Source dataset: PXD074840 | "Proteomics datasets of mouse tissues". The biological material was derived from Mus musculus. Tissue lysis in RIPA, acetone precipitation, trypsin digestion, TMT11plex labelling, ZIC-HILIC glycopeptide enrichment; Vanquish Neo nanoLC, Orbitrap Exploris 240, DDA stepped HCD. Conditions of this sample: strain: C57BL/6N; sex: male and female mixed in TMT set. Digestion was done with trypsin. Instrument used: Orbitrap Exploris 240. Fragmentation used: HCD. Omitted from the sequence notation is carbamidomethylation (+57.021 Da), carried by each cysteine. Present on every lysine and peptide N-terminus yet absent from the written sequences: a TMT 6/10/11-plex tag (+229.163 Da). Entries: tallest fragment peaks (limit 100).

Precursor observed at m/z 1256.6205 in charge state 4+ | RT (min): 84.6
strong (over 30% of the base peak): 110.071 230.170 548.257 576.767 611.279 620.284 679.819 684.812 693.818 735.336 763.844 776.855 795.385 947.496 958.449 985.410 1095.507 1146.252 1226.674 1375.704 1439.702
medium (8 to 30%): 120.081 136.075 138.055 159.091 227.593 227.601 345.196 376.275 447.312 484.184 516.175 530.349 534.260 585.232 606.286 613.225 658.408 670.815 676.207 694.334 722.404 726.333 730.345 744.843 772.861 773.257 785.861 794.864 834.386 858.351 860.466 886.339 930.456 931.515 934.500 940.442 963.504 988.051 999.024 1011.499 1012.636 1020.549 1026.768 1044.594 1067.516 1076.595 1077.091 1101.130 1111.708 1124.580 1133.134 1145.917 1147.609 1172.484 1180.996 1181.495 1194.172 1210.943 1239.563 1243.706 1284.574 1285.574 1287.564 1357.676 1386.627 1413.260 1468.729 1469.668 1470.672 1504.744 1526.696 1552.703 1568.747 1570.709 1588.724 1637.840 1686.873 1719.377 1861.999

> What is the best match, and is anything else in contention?
DYWTYHGSFTTPPCEECIVWLLLKEPMTVSSDQM(+15.99)AK
Chance of being right: 0.99

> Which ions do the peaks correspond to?
110.071 = imm. H | 120.081 = imm. F | 136.075 = imm. Y | 159.091 = imm. W | 230.170 = tag ion | 345.196 = b1 | 376.275 = y1 | 447.312 = y2 | 484.184 = internal PPCE | 516.175 = internal PCEE | 530.349 = y3-CH4SO | 548.257 = b6²⁺ | 576.767 = b7²⁺ | 611.279 = b8-H2O²⁺ | 613.225 = internal PPCEE | 620.284 = b8²⁺ | 658.408 = y4-CH4SO | 676.207 = internal PCEEC | 684.812 = b9-H2O²⁺ | 693.818 = b9²⁺ | 694.334 = b3 | 722.404 = y4 | 735.336 = b10-H2O²⁺ | 773.257 = internal PPCEEC | 785.861 = b11-H2O²⁺ | 794.864 = b11²⁺ | 795.385 = b4 | 834.386 = b12-H2O²⁺ | 860.466 = y6-CH4SO | 930.456 = a5 | 940.442 = b5-H2O | 947.496 = y7-CH4SO | 958.449 = b5 | 963.504 = y13²⁺ | 1011.499 = y7 | 1044.594 = y15-CH4SO²⁺ | 1067.516 = a6 | 1076.595 = y15²⁺ | 1077.091 = y15²⁺ iso1 | 1095.507 = b6 | 1101.130 = y16-CH4SO²⁺ | 1133.134 = y16²⁺ | 1145.917 = y25³⁺ | 1146.252 = y25³⁺ iso1 | 1147.609 = y9-CH4SO | 1180.996 = b17²⁺ | 1181.495 = b17²⁺ iso1 | 1239.563 = b8 | 1375.704 = y11-CH4SO | 1386.627 = b9 | 1439.702 = y11 | 1469.668 = b10-H2O | 1470.672 = b10-H2O iso1 | 1504.744 = y12-CH4SO | 1568.747 = y12 | 1570.709 = b11-H2O | 1588.724 = b11 | 1861.999 = y13-CH4SO

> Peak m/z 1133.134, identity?
That's y16²⁺ at m/z 1133.134, in other words the last 16 residues (LLLKEPMTVSSDQMAK), charge 2+.

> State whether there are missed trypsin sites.
1, after K24.

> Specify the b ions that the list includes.
b1, b3, b4, b5, b6, b7, b8, b9, b11 and b17.

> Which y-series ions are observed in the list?
y1, y2, y4, y7, y11, y12, y13, y15, y16 and y25.